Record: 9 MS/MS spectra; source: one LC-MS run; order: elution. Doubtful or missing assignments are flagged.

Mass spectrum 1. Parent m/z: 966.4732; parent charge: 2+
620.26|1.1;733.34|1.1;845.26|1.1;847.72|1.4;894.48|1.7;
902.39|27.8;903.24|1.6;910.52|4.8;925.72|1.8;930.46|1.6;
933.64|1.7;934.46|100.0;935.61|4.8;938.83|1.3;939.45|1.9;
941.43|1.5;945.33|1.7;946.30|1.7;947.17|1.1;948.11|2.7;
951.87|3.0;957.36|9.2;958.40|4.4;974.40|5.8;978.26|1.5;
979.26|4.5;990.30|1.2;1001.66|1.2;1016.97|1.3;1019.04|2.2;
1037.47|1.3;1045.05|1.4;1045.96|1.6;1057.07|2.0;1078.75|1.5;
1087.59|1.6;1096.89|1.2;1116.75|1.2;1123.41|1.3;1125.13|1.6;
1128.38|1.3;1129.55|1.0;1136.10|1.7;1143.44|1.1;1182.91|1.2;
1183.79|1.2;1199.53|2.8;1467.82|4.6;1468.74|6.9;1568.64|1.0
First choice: (tmt)-GEM(ox)GPAGIP(ox)GAP(ox)GLM(ox)GAR
Est. probability: 0.30
Also possible: (tmt)-GEMGP(ox)AGIP(ox)GAP(ox)GLM(ox)GAR (confidence 0.10); something unlisted (confidence 0.60)
The site of the modification is ambiguous.
Precursor neutral mass: 1930.932 Da
Annotated peaks (first sequence):
m/z 974.40: y10
m/z 1199.53: b11

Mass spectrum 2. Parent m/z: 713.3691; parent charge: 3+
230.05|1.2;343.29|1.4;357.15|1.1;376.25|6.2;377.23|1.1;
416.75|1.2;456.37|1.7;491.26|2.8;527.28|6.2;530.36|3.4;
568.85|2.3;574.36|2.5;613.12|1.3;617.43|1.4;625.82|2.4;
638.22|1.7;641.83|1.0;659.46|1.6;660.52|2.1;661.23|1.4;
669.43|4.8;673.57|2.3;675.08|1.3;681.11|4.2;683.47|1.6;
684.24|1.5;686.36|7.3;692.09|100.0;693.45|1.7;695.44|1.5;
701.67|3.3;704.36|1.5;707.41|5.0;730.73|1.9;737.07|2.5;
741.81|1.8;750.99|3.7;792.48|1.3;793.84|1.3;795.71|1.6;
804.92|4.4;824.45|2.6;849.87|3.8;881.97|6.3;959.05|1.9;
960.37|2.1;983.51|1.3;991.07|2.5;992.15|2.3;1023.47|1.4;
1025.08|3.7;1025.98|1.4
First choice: (tmt)-TRPEFYLNSYM(ox)N(deam)K(tmt)
Est. probability: 0.99
Also possible: none
Share of listed intensity explained: 15%
Source protein: Collagen alpha-3(VI) chain (COL6A3, P12111)
Protein positions: 1076-1088
Precursor neutral mass: 2137.085 Da
Annotated peaks:
m/z 376.25: y1
m/z 377.23: y1 iso1
m/z 491.26: y2
m/z 568.85: b7++
m/z 625.82: b8++
m/z 660.52: b9-H2O++
m/z 669.43: b9++
m/z 750.99: b10++
m/z 824.45: b11++
m/z 881.97: b12++

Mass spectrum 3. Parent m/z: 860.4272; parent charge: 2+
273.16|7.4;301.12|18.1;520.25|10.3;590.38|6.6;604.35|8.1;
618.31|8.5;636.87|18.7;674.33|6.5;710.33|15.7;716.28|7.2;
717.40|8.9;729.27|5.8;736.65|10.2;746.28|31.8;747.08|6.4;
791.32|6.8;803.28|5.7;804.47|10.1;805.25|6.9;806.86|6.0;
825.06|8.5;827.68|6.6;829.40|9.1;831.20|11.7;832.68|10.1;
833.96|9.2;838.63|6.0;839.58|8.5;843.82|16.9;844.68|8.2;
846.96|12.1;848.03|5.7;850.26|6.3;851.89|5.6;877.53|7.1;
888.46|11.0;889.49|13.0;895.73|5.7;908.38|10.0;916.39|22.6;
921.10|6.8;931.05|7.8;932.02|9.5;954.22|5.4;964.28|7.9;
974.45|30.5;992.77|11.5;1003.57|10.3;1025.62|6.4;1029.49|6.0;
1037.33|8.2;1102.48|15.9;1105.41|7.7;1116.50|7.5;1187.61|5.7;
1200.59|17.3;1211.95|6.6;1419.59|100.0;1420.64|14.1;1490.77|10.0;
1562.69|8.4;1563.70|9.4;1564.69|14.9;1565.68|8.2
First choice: (tmt)-APGYWGLPEQGC(cam)R
Est. probability: 0.85
Also possible: something unlisted (confidence 0.15)
Share of listed intensity explained: 43%
Source protein: Laminin subunit alpha-5 (LAMA5, O15230)
Protein positions: 2103-2115
Precursor neutral mass: 1718.840 Da
Annotated peaks:
m/z 273.16: a1
m/z 301.12: b1
m/z 520.25: y4
m/z 590.38: a4
m/z 618.31: b4
m/z 710.33: y12++
m/z 729.27: y6-NH3
m/z 746.28: y6
m/z 804.47: b5
m/z 916.39: y8
m/z 974.45: b7
m/z 1102.48: y9
m/z 1200.59: b9
m/z 1419.59: y12
m/z 1420.64: y12 iso1

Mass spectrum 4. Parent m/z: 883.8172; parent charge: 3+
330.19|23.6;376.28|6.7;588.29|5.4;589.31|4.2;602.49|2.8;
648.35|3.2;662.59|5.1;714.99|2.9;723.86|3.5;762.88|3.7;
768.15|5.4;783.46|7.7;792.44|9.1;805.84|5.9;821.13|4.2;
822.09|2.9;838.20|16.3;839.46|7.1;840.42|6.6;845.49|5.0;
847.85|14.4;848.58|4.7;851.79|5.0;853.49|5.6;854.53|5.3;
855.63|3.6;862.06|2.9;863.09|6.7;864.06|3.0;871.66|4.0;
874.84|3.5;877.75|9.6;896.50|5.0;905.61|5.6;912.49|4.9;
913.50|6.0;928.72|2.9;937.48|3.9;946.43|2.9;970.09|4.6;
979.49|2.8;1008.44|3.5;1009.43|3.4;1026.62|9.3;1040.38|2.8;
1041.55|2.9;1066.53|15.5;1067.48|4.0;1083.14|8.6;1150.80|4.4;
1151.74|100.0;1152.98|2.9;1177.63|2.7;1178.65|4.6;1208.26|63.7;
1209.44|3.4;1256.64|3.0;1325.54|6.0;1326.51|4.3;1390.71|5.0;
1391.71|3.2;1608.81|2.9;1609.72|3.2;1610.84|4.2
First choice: HPLHLLEDAVTK(tmt)PELRPC(cam)PTP
Est. probability: 0.99
Also possible: none
Share of listed intensity explained: 59%
Source protein: Agrin (AGRN, O00468)
Protein positions: 2048-2068
Precursor neutral mass: 2648.430 Da
Annotated peaks:
m/z 330.19: b3-H2O
m/z 762.88: y11++
m/z 792.44: b12++
m/z 838.20: y20+++
m/z 847.85: y13++
m/z 877.75: prec-H2O+++
m/z 937.48: b8-H2O
m/z 970.09: y15++
m/z 1008.44: b9-H2O
m/z 1026.62: b9 or y16++
m/z 1040.38: b16++
m/z 1066.53: y9
m/z 1067.48: y9 iso1
m/z 1083.14: y17++
m/z 1151.74: y18++
m/z 1208.26: y19++
m/z 1256.64: y20++

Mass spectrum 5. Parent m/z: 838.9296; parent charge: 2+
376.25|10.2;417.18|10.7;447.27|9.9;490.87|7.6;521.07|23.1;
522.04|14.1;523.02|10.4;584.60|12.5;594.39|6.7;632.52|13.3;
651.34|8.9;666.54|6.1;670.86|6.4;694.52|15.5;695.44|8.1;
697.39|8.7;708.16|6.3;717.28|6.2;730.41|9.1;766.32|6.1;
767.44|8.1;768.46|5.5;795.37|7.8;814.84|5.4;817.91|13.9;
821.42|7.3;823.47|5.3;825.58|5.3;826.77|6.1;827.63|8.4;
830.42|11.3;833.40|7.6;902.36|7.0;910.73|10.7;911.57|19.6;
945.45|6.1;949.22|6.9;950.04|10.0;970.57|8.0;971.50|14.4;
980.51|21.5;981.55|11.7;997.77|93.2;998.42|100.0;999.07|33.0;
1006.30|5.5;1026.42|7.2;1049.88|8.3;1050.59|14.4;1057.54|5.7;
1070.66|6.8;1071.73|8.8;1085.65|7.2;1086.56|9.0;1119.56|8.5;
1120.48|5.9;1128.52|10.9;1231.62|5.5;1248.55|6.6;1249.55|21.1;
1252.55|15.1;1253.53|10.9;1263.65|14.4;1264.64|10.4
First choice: MLAIYDGFDGFAK(tmt)
Est. probability: 0.90
Also possible: none
Share of listed intensity explained: 24%
Source protein: ATP-dependent 6-phosphofructokinase, platelet type (PFKP, Q01813)
Protein positions: 443-455
Precursor neutral mass: 1675.845 Da
Annotated peaks:
m/z 376.25: y1
m/z 447.27: y2
m/z 594.39: y3
m/z 651.34: y4
m/z 766.32: y5
m/z 911.57: b8
m/z 970.57: y7
m/z 998.42: a9
m/z 1026.42: b9
m/z 1085.65: y8
m/z 1231.62: y9-NH3
m/z 1248.55: y9

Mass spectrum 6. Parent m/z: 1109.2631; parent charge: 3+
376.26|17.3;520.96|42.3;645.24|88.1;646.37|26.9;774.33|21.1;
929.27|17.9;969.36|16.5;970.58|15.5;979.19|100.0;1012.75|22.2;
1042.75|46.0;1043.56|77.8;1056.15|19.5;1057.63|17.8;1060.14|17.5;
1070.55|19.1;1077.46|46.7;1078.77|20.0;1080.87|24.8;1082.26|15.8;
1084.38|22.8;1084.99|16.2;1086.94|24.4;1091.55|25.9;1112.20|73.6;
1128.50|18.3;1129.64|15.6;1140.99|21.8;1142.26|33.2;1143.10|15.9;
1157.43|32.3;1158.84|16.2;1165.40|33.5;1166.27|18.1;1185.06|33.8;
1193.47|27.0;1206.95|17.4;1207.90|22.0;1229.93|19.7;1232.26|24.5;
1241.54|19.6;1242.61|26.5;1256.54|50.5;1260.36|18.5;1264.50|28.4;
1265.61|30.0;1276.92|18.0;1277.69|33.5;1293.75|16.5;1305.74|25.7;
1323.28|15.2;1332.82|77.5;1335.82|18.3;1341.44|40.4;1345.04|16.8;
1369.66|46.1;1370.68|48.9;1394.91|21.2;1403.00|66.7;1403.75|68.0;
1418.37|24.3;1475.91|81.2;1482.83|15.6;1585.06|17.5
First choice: (tmt)-SVNDQ(deam)PSGNLPFLK(tmt)PDDIQYFDK(tmt)
Est. probability: 0.45
Also possible: (tmt)-SVN(deam)DQPSGNLPFLK(tmt)PDDIQYFDK(tmt) (confidence 0.25); (tmt)-SVNDQPSGN(deam)LPFLK(tmt)PDDIQYFDK(tmt) (confidence 0.20); (tmt)-SVNDQPSGNLPFLK(tmt)PDDIQ(deam)YFDK(tmt) (confidence 0.05)
The site of the modification is ambiguous.
Source protein: Splicing factor 3B subunit 1 (SF3B1, O75533)
Protein positions: 455-477
Precursor neutral mass: 3324.767 Da
Annotated peaks (first sequence):
m/z 376.26: y1
m/z 645.24: b4
m/z 646.37: b4 iso1
m/z 774.33: b5
m/z 929.27: y5
m/z 979.19: b14++
m/z 1042.75: y13++ or y6
m/z 1084.99: b16++
m/z 1157.43: y7
m/z 1185.06: y16++
m/z 1242.61: b10
m/z 1276.92: y18++
m/z 1335.82: b20-H2O++
m/z 1341.44: y19++
m/z 1345.04: b20++
m/z 1369.66: y9
m/z 1370.68: y9 iso1
m/z 1418.37: b21++
m/z 1475.91: b22++

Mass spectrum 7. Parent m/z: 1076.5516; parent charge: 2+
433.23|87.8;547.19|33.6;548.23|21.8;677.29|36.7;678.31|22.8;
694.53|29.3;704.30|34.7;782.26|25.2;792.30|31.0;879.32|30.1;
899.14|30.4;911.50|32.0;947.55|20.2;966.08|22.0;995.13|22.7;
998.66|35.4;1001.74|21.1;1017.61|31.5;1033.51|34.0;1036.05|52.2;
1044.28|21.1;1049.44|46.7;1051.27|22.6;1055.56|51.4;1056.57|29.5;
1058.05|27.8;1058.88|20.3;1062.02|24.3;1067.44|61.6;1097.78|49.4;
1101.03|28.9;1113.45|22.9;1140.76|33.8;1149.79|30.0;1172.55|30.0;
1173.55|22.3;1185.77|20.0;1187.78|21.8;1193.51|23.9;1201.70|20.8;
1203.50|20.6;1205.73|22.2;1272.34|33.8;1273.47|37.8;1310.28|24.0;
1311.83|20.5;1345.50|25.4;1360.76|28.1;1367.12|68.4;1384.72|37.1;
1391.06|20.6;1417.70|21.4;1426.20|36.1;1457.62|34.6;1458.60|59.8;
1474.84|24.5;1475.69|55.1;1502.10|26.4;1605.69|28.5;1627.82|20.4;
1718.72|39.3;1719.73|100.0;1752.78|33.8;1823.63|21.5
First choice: (tmt)-VAFFGQGFFEDEDGK(tmt) via the M+1 peak
Est. probability: 0.50
Also possible: (tmt)-VAFFGQ(deam)GFFEDEDGK(tmt) (confidence 0.35)
Either deamidation, or the instrument picked a heavier isotope.
Source protein: Isoform 4 of Dedicator of cytokinesis protein 9 (DOCK9, Q9BZ29-4)
Protein positions: 1785-1799
Precursor neutral mass: 2151.089 Da (M+1 peak)
Annotated peaks (first sequence):
m/z 433.23: y2
m/z 547.19: b3
m/z 548.23: y3
m/z 677.29: y4
m/z 694.53: b4
m/z 792.30: y5
m/z 879.32: b6
m/z 1067.44: prec-H2O++
m/z 1272.34: y9
m/z 1457.62: y11
m/z 1718.72: b13

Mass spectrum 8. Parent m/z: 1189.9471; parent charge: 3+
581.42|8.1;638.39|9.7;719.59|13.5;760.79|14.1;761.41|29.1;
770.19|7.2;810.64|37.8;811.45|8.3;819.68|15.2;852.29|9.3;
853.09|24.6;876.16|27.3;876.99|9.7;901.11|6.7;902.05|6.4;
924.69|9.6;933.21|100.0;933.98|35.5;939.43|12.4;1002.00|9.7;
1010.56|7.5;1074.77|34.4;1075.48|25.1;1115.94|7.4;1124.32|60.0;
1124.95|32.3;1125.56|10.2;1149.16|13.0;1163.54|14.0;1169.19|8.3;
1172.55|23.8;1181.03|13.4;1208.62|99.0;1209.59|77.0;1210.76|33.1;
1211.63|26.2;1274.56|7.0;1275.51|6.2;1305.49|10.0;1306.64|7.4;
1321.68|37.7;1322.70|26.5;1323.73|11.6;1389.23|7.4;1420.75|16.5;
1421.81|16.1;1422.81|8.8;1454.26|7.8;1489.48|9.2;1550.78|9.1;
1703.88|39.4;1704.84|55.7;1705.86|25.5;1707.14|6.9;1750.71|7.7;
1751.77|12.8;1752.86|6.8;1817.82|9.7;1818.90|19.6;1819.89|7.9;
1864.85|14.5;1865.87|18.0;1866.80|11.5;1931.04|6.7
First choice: (tmt)-SSVMNM(ox)HEIYTVLNPGEVLPTAFEASEK(tmt)
Est. probability: 0.50
Also possible: (tmt)-SSVM(ox)NMHEIYTVLNPGEVLPTAFEASEK(tmt) (confidence 0.40)
The site of the modification is ambiguous.
Source protein: Tubulointerstitial nephritis antigen-like (TINAGL1, Q9GZM7)
Protein positions: 185-212
Precursor neutral mass: 3566.819 Da
Annotated peaks (first sequence):
m/z 581.42: b8++
m/z 719.59: b10++
m/z 770.19: b11++
m/z 819.68: b12++
m/z 852.29: y14++
m/z 876.16: b13++
m/z 933.21: b14++
m/z 939.43: y6
m/z 1010.56: y7
m/z 1074.77: b17++
m/z 1124.32: b18++
m/z 1181.03: b19++
m/z 1208.62: y9
m/z 1209.59: y9 iso1
m/z 1274.56: b9
m/z 1275.51: b9 iso1
m/z 1321.68: y10
m/z 1322.70: y10 iso1
m/z 1420.75: y11
m/z 1421.81: y11 iso1
m/z 1703.88: y14
m/z 1750.71: b13
m/z 1817.82: y15
m/z 1864.85: b14
m/z 1865.87: b14 iso1
m/z 1931.04: y16

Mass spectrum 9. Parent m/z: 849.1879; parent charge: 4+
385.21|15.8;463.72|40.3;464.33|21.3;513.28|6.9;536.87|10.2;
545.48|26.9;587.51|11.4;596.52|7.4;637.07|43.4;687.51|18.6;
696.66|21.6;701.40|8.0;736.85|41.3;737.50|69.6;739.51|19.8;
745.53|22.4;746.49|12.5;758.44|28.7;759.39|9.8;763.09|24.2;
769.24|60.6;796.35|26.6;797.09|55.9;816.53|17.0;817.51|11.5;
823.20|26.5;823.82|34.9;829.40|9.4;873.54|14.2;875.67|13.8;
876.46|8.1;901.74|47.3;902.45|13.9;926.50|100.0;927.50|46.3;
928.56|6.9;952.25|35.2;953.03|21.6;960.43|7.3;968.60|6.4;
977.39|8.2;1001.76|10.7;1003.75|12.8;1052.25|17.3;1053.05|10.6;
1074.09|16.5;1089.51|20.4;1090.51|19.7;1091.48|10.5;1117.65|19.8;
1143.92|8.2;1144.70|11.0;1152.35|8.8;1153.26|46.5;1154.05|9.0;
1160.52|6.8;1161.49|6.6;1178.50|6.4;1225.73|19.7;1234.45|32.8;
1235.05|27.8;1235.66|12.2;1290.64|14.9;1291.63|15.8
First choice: (tmt)-ASN(deam)GMEASITVTVTGTQGANLAYPAGSTQPIR
Est. probability: 0.30
Also possible: (tmt)-ASNGMEASITVTVTGTQ(deam)GANLAYPAGSTQPIR (confidence 0.30); (tmt)-ASNGMEASITVTVTGTQGAN(deam)LAYPAGSTQPIR (confidence 0.15); (tmt)-ASNGMEASITVTVTGTQGANLAYPAGSTQPIR via the M+1 peak (confidence 0.05); something unlisted (confidence 0.20)
Source protein: Basement membrane-specific heparan sulfate proteoglycan core protein (HSPG2, P98160)
Protein positions: 2313-2344
Precursor neutral mass: 3392.722 Da
Annotated peaks (first sequence):
m/z 385.21: y3
m/z 463.72: y9++
m/z 513.28: y4
m/z 545.48: y10++
m/z 596.52: y5-H2O
m/z 701.40: y6
m/z 758.44: y7
m/z 759.39: y7 iso1
m/z 797.09: b14++
m/z 829.40: y8
m/z 901.74: y18++
m/z 926.50: y9
m/z 927.50: y9 iso1
m/z 952.25: y19++
m/z 960.43: b8-H2O
m/z 968.60: b18++
m/z 1001.76: y20++
m/z 1052.25: y21++ or b20-H2O++
m/z 1089.51: y10
m/z 1117.65: b21++
m/z 1152.35: y23++
m/z 1153.26: b22++
m/z 1160.52: y11
m/z 1225.73: b23-H2O++
m/z 1234.45: b23++
m/z 1291.63: b11

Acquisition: Material from Homo sapiens was analysed. The sample was digested using trypsin. Measured on Orbitrap Fusion (CID). The fragment scans are low resolution (about ±0.5 m/z).